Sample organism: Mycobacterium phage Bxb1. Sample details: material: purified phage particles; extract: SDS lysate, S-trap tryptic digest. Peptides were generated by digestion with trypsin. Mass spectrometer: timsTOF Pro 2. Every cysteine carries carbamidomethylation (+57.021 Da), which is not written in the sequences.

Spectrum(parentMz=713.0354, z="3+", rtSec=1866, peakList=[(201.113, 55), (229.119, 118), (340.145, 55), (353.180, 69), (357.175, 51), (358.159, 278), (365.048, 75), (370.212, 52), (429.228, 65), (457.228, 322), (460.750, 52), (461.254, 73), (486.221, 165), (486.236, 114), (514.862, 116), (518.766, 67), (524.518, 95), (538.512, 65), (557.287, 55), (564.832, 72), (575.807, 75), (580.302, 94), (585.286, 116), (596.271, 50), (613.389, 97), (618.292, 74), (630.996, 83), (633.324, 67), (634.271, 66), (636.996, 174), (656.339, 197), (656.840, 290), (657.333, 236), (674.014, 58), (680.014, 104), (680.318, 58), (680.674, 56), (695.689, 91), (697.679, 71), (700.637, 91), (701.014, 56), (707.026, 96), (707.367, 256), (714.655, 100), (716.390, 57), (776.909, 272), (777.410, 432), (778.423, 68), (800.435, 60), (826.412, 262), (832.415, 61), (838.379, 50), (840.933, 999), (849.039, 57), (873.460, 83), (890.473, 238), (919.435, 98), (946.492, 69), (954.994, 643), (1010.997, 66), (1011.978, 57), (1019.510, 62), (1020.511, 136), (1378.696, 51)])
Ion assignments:
229.119 b(2)
340.145 b(3)-H2O
357.175 int. EVQ
358.159 b(3)
457.228 b(4)
460.750 y(9)++
486.221 int. EEVQ
585.286 b(5)
636.996 y(17)+++
656.339 y(12)++
656.840 y(12)++ M+1
680.014 y(18)+++
707.026 prec-H2O+++
707.367 y(7)
776.909 y(14)++
777.410 y(14)++ M+1
832.415 y(15)-NH3++
840.933 y(15)++
890.473 y(16)++
946.492 y(17)-NH3++
954.994 y(17)++
1010.997 y(18)-NH3++
1019.510 y(18)++
Rank 1: VEEVQQIYIDGRPTGGTFK (high, 90%)
Modifications: none
Elemental formula: C95H149N25O31
Calculated mass: 2136.0851 Da
Matched intensity: 60%
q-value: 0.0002
Protein: Minor tail protein (23, Q9B098)
Position in protein: 268-286
Protein's organism: Mycobacterium phage
Neutral mass: 2136.084 Da